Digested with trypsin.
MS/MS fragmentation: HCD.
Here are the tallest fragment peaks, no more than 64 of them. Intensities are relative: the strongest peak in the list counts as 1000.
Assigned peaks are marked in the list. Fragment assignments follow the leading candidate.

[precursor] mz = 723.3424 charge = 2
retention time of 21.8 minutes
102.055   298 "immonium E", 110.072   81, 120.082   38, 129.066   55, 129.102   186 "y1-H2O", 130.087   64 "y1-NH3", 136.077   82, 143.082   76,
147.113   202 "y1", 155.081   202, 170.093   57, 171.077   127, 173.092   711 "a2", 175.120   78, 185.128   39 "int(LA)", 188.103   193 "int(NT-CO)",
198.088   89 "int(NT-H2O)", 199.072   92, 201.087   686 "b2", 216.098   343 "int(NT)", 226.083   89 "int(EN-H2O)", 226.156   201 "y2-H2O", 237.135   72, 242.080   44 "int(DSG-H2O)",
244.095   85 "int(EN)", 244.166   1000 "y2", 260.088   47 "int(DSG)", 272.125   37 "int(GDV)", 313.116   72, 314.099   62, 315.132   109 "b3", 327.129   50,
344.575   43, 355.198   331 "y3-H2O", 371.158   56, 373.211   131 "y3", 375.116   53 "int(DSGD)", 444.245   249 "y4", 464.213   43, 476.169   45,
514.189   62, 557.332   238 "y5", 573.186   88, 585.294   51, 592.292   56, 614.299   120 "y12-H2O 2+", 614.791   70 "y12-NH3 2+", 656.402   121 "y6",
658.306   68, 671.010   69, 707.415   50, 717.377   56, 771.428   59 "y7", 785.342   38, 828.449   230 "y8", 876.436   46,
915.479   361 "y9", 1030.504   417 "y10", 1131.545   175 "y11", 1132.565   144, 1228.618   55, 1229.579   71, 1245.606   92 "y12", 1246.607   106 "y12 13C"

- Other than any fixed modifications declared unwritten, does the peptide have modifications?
  No, there is none to report.

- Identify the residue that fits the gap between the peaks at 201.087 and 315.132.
  Gap 114.045: asparagine (N), residue mass 114.043.

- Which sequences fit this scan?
  AENTDSGDVLAEPK - 99%

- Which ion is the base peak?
  The peak at m/z 244.166 comes from y2, that is, the last 2 residues (PK), charge 1+.